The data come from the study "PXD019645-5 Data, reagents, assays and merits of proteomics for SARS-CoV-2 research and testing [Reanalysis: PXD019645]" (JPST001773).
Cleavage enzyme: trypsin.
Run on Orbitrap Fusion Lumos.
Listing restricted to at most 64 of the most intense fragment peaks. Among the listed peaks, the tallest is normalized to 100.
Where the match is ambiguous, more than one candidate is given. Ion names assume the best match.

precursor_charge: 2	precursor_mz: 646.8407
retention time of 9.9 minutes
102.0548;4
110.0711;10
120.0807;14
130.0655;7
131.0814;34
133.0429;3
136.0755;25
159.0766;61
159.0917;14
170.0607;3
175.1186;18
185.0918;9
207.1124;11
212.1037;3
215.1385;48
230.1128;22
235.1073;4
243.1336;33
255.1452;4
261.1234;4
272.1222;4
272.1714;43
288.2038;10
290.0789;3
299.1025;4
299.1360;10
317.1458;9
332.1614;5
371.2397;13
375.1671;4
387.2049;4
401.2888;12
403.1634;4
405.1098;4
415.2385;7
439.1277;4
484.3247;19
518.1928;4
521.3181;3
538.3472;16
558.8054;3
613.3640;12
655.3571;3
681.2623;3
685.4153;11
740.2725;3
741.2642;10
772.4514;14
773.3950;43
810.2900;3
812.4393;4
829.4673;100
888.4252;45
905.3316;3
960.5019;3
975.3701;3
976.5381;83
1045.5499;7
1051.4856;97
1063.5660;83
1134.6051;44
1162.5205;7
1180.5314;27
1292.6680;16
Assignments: {"immonium H": 110.0711, "immonium F": 120.0807, "a2": 131.0814, "b2": 159.0766, "y1": 175.1186, "int(SF-CO)": 207.1124, "b3-H2O": 212.1037, "b3": 230.1128, "int(SF)": 235.1073, "y2": 288.2038, "b4-H2O": 299.1360, "b4": 317.1458, "y3": 401.2888, "y7²⁺": 415.2385, "y4-NH3": 521.3181, "y4": 538.3472, "y10-H2O²⁺": 558.8054, "y5": 685.4153, "y6": 772.4514, "y7-NH3": 812.4393, "y7": 829.4673, "y8": 976.5381, "y9-H2O": 1045.5499, "y9": 1063.5660, "y10": 1134.6051, "parent": 1292.6680}
Peptide: SAASFGSFHLIR
ID confidence: 0.99
Elemental formula: C59H89N17O16
Monoisotopic mass: 1291.6673 Da
Mass error: -0.4 ppm
Share of listed intensity explained: 53%
Bonds covered: 10 of 11
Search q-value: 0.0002
Observed mass: 1291.667 Da
Order not shown by the fragments: S1-A2